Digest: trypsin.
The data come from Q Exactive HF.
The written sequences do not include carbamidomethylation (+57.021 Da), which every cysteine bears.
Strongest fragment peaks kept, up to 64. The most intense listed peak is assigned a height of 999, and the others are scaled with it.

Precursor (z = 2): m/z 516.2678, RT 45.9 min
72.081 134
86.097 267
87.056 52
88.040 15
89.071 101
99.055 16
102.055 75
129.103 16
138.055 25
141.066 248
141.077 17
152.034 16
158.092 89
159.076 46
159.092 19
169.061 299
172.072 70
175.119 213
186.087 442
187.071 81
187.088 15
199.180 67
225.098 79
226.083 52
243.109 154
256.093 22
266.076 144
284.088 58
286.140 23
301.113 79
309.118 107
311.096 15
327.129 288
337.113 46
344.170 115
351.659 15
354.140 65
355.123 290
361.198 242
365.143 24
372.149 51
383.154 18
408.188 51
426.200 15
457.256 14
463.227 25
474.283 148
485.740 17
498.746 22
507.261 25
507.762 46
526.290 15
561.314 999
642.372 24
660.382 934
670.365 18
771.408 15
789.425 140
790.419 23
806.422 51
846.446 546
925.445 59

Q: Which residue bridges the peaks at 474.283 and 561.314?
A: The gap amounts to 87.031; the matching residue is serine (S) at residue mass 87.032.

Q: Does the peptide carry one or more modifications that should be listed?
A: No, nothing to report.

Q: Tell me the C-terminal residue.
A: Arginine, i.e. R.

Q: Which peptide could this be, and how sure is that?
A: ANGEVSIWR
Confidence in the match: firm

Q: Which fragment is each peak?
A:
- y4, 561.31
- y5, 660.38
- y7, 846.45
- b2, 186.09
- b2-NH3, 169.06
- b4-NH3, 355.12
- imm(L/I), 86.10
- y2, 361.20
- y1, 175.12
- b3, 243.11
- y3, 474.28
- y6, 789.43
- imm(V), 72.08
- y2-NH3, 344.17
- a2, 158.09
- internal GE, 187.07
- internal NGE, 301.11
- b3-H2O, 225.10
- imm(E), 102.06
- internal NG, 172.07
- b4-H2O, 354.14
- imm(N), 87.06
- b3-NH3, 226.08
- b4, 372.15
- internal GE-CO, 159.08
- precursor-H2O^2+, 507.26
- y5-H2O, 642.37
- internal GEV, 286.14
- imm(W), 159.09
- y6-H2O, 771.41
- y3-NH3, 457.26

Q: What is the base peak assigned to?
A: m/z 561.314: y4, the last 4 residues (SIWR), charge 1+.

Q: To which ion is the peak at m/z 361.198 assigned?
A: m/z 361.198: y2, the last 2 residues (WR), charge 1+.

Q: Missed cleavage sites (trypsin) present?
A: Count: 0.